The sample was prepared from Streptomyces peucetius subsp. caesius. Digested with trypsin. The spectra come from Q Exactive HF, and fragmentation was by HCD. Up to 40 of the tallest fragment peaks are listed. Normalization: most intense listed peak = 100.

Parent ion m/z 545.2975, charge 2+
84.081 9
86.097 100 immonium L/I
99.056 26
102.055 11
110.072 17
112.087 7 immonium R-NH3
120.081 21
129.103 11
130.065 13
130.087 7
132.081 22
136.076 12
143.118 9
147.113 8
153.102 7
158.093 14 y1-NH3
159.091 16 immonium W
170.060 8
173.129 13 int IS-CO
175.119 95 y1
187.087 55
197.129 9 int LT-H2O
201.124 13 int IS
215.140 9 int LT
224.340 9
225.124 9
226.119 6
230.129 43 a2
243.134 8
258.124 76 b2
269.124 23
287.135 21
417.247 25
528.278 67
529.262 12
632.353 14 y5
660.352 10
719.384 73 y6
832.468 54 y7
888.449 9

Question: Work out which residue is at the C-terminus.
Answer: R (arginine).

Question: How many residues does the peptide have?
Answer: Its length is 9 residues.

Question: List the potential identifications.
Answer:
1. AWISGWLTR (0.99)

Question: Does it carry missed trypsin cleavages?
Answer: None present.

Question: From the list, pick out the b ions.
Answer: b2.